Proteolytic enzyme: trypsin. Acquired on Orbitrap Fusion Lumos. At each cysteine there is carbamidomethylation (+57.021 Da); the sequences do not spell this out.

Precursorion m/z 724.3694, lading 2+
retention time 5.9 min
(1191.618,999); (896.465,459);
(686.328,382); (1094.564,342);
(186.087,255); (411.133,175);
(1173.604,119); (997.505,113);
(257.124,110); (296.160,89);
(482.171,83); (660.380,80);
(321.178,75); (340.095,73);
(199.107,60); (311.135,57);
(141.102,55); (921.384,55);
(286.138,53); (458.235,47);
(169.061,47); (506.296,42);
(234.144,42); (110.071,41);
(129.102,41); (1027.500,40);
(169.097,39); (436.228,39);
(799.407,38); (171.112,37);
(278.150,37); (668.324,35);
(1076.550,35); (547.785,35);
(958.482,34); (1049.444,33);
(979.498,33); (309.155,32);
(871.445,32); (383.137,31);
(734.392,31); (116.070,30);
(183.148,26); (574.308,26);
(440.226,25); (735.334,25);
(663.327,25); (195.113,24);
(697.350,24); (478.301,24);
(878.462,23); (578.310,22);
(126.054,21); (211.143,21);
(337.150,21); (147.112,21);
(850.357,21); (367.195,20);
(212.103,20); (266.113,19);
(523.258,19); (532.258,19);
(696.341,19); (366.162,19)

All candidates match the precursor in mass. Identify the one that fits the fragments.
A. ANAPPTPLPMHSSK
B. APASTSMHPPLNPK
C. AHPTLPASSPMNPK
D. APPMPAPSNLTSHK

Selected: A, ANAPPTPLPMHSSK. Matched ions (b and y): 13 for A, 2 for B, 1 for C and 2 for D.

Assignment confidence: secure
Identified fragments: 147.11 = y1, 234.14 = y2, 321.18 = y3, 458.24 = y4, 686.33 = y6, 799.41 = y7, 896.47 = y8, 997.51 = y9, 1094.56 = y10, 547.79 = y10(2+), 1191.62 = y11, 186.09 = b2, 257.12 = b3, 129.10 = y1-18, 440.23 = y4-18, 668.32 = y6-18, 979.50 = y9-18, 1076.55 = y10-18, 1173.60 = y11-18, 169.06 = b2-17, 337.15 = b4-17, 141.10 = int AP-28, 169.10 = int AP, 171.11 = int PT-28, 183.15 = int PL-28, 195.11 = int PP, 199.11 = int PT, 211.14 = int PL, 278.15 = int PPT-18, 296.16 = int PPT, 366.16 = int PMH, 367.20 = int APPT, 506.30 = int PPTPL, 663.33 = int PLPMHS, 110.07 = imm H